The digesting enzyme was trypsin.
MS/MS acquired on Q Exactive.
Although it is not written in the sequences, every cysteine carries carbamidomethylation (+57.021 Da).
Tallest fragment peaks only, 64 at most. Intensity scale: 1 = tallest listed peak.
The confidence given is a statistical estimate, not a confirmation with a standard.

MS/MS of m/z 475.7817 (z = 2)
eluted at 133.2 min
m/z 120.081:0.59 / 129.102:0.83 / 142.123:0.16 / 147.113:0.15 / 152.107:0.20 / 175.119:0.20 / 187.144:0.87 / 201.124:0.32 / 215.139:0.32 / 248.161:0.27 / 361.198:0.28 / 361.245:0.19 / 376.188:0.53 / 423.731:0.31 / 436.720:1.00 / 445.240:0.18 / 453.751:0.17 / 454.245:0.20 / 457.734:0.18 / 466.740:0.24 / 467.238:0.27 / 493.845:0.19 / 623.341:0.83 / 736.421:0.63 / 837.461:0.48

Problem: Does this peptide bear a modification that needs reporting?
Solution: No, none to report.

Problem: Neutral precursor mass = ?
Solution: It is 949.549 Da, since (m/z − 1.00728) × 2 gives that value.

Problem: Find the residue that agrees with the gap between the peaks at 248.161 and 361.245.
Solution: Spacing 113.084 -> leucine or isoleucine (L/I), residue mass 113.084.

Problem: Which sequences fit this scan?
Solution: LTIFDITK (prob. 99%)

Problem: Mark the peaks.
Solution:
187.144: a2
129.102: y1-H2O
623.341: y5
736.421: y6
120.081: imm F
376.188: int IFD
215.139: b2
248.161: y2
361.245: y3
147.113: y1